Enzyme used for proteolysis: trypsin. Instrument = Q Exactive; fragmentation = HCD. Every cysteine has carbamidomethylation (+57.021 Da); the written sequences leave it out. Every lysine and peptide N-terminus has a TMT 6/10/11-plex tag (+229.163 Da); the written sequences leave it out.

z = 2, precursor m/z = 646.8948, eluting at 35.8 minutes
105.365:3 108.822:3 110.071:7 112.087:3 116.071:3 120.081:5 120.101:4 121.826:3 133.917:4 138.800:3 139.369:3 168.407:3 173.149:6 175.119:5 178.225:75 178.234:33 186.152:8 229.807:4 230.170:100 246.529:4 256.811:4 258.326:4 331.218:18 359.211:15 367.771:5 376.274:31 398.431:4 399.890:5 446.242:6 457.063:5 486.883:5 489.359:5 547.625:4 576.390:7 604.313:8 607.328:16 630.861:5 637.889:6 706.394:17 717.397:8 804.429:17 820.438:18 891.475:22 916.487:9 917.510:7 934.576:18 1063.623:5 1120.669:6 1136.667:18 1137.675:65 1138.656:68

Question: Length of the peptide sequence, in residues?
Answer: Peptide length = 8 residues.

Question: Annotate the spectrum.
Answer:
mz,ion
376.274,y1 +K
489.359,y2 +L
576.390,y3 +S
934.576,y7
359.211,b1 +E
604.313,b4 +TGS
717.397,b5 +L
804.429,b6 +S
917.510,b7 +L
331.218,a1
637.889,prec-H2O++
230.170,cleaved tag

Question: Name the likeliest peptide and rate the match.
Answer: ETGSLSLK [0.95]

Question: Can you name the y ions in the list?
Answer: y1, y2, y3 and y7.